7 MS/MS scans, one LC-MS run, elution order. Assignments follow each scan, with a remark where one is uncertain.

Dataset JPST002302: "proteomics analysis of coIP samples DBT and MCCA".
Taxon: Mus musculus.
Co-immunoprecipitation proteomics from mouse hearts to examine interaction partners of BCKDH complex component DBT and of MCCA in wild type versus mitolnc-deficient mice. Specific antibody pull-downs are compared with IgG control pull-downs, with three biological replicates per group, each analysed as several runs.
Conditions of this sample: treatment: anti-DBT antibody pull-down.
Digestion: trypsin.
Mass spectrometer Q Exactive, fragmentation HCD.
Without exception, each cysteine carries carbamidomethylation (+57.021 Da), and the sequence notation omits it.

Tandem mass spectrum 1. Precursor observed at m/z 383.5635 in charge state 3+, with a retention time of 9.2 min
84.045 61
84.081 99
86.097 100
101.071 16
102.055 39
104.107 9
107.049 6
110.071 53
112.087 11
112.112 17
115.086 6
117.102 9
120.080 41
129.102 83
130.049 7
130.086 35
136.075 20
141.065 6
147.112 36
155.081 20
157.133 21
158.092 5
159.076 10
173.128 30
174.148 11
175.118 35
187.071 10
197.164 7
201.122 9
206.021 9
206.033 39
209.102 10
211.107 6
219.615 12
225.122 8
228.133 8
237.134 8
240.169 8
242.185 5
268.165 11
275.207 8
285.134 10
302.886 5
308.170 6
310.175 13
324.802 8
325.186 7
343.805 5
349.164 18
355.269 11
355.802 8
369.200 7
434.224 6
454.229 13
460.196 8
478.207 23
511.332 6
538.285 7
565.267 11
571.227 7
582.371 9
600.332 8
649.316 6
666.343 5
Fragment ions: 147.112 -> y1 | 275.207 -> y2 | 511.332 -> y4 | 582.371 -> y5 | 268.165 -> b2 | 325.186 -> b3 | 454.229 -> b4 | 129.102 -> y1-18 | 130.086 -> y1-17 | 112.112 -> a1 | 240.169 -> a2 | 308.170 -> AHV internal | 84.045 -> imm(E-18) | 84.081 -> imm(K-17) | 86.097 -> imm(L/I) | 101.071 -> imm(Q) | 102.055 -> imm(E) | 110.071 -> imm(H)
Match: (+26)-LQGEIAHVKK
Match probability: 75%

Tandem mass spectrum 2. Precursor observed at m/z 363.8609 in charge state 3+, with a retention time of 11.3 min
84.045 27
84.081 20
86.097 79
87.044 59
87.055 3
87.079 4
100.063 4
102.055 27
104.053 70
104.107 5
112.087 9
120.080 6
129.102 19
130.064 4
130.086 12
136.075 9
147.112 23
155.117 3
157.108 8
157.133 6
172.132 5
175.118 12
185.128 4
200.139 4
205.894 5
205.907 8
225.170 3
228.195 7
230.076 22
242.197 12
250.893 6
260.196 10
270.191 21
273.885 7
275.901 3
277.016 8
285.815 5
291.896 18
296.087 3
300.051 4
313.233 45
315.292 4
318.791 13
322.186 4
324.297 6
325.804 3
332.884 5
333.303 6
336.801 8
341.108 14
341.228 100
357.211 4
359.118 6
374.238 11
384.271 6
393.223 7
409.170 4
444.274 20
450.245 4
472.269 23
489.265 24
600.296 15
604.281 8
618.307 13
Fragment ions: 147.112 -> y1 | 260.196 -> y2 | 374.238 -> y3 | 489.265 -> y4 | 618.307 -> y5 | 270.191 -> b2 | 341.228 -> b3 | 472.269 -> b4 | 129.102 -> y1-18 | 130.086 -> y1-17 | 357.211 -> y3-17 | 600.296 -> y5-18 | 242.197 -> a2 | 313.233 -> a3 | 444.274 -> a4 | 157.133 -> LA-28 internal | 185.128 -> LA internal | 230.076 -> N(deam)N internal | 341.108 -> EN(deam)N-18 internal | 359.118 -> EN(deam)N internal | 84.045 -> imm(E-18) | 84.081 -> imm(K-17) | 86.097 -> imm(L/I) | 87.055 -> imm(N) | 102.055 -> imm(E) | 104.053 -> imm(M) | 112.087 -> imm(R-17)
Match: RLAMEN(deam)NIK
Match probability: 98%
Mods: deamidation on N6
Chemical formula: C45H80N14O15S
Monoisotopic mass: 1088.5648 Da
Error: -3.6 ppm
Residues the ladder does not order: R1-L2

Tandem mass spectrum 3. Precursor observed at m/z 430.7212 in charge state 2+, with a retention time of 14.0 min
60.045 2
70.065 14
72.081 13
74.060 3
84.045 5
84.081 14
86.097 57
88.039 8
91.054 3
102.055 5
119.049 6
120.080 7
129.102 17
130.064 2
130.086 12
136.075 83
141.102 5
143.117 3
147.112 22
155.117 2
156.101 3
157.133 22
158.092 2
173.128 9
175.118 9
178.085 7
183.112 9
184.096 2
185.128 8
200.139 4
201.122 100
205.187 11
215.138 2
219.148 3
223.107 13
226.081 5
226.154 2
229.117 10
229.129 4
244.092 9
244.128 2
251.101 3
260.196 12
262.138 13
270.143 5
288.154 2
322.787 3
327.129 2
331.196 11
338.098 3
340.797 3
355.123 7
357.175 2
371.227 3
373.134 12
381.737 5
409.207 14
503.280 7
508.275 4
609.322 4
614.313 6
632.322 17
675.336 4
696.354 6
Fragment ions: 147.112 -> y1 | 260.196 -> y2 | 503.280 -> y4 | 632.322 -> y5 | 229.117 -> b2 | 129.102 -> y1-18 | 130.086 -> y1-17 | 371.227 -> y3-18 | 614.313 -> y5-18 | 88.039 -> a1 | 201.122 -> a2 | 355.123 -> ENE-18 internal | 357.175 -> LEN internal | 373.134 -> ENE internal | 84.045 -> imm(E-18) | 84.081 -> imm(K-17) | 86.097 -> imm(L/I) | 102.055 -> imm(E)
Match: DLENEIK
Match probability: 60%

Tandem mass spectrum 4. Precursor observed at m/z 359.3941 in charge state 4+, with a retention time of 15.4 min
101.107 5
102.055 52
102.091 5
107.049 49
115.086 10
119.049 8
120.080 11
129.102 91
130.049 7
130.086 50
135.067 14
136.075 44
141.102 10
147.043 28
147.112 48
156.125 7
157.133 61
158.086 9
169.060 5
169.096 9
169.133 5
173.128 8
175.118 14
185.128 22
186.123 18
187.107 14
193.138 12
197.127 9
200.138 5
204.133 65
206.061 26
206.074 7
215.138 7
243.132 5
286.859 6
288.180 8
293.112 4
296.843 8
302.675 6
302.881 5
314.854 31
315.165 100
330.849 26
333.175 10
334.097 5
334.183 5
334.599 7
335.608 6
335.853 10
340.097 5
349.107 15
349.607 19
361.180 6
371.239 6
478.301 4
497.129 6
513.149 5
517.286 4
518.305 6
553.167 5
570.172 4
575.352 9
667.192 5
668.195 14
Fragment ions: 147.112 -> y1 | 204.133 -> y2 | 333.175 -> y3 | 185.128 -> b2 | 129.102 -> y1-18 | 130.086 -> y1-17 | 186.123 -> y2-18 | 187.107 -> y2-17 | 315.165 -> y3-18 | 158.086 -> y3-18^2 | 361.180 -> y6-17^2 | 157.133 -> a2 | 101.107 -> imm(K) | 102.055 -> imm(E) | 136.075 -> imm(Y)
Match: ALEESNYELEGK with an iron(III) ion in place of three protons (+52.911 Da) (unlocalised)
Match probability: 40%

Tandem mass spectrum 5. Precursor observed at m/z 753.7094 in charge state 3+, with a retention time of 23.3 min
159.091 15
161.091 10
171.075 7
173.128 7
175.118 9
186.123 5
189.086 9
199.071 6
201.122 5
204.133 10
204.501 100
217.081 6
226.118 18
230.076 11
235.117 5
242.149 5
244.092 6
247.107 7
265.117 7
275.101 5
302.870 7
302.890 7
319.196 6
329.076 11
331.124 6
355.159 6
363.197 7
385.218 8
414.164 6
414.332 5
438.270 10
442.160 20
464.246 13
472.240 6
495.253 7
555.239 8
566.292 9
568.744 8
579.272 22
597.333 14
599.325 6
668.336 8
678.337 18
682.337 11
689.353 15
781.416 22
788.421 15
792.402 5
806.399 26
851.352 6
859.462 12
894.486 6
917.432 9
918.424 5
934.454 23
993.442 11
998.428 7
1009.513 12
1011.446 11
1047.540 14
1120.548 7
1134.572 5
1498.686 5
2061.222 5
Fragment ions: 319.196 -> y3 | 689.353 -> y7 | 788.421 -> y8 | 859.462 -> y9 | 1047.540 -> y11 | 1134.572 -> y12 | 566.292 -> b7 | 1011.446 -> b11 | 472.240 -> y10-17^2 | 993.442 -> b11-18 | 159.091 -> imm(W)
Match: APSGPGVWGDSISSTAVNNAAATK picked at isotope +1
Match probability: 90%
Mods: none
Chemical formula: C96H152N28O35
Monoisotopic mass: 2257.0975 Da
Residues the ladder does not order: A1-V7, W8-S11, S14-T15, N18-A21, A22-K24

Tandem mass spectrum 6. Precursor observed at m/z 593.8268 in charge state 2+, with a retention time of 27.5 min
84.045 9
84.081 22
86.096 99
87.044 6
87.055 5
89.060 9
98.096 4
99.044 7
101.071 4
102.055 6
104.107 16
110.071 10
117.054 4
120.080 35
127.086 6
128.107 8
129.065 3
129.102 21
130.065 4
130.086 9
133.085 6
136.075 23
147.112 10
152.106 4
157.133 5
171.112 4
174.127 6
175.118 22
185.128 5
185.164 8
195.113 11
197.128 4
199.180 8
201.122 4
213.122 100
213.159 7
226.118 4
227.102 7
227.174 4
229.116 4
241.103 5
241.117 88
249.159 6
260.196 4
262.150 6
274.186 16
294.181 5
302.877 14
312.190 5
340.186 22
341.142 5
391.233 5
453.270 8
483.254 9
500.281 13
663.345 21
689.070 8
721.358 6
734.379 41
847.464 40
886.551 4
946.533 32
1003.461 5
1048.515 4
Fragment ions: 175.118 -> y1 | 274.186 -> y2 | 500.281 -> y4 | 663.345 -> y5 | 734.379 -> y6 | 847.464 -> y7 | 946.533 -> y8 | 241.117 -> b2 | 340.186 -> b3 | 453.270 -> b4 | 483.254 -> y4-17 | 213.122 -> a2 | 312.190 -> a3 | 157.133 -> LA-28 internal | 185.128 -> LA internal | 185.164 -> VL-28 internal | 201.122 -> EV-28 internal | 213.159 -> VL internal | 227.102 -> PE internal | 229.116 -> EV internal | 84.045 -> imm(E-18) | 86.096 -> imm(L/I) | 102.055 -> imm(E) | 136.075 -> imm(Y)
Match: (+26)-DVVLAYPEVR
Match probability: 85%
Mods: an acetaldehyde adduct on the N-terminus
Monoisotopic mass: 1185.6394 Da
Error: -0.3 ppm
Residues the ladder does not order: D1-V2, P7-E8

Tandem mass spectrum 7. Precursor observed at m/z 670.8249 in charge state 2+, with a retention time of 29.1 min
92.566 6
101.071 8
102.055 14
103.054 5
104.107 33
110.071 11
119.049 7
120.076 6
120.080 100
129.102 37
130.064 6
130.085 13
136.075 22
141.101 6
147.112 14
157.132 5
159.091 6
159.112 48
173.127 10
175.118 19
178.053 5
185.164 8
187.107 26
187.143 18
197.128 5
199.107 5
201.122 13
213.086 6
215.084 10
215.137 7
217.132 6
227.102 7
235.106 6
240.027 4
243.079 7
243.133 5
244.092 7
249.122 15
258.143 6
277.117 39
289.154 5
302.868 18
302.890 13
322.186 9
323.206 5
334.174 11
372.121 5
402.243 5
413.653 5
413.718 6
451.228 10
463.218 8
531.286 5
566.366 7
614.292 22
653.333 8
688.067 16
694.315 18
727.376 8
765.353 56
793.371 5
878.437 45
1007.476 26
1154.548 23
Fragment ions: 175.118 -> y1 | 402.243 -> y3 | 531.286 -> y4 | 694.315 -> y5 | 765.353 -> y6 | 878.437 -> y7 | 1007.476 -> y8 | 1154.548 -> y9 | 187.107 -> b2 | 334.174 -> b3 | 463.218 -> b4 | 159.112 -> a2 | 215.137 -> EI-28 internal | 243.133 -> EI internal | 249.122 -> FE-28 internal | 277.117 -> FE internal | 102.055 -> imm(E) | 120.080 -> imm(F)
Match: SVFEIAM(diox)ELNR
Match probability: 90%
Mods: dioxidation on M7
Chemical formula: C57H93N15O20S
Monoisotopic mass: 1339.6442 Da
Error: -6.7 ppm
Residues the ladder does not order: S1-V2, L9-N10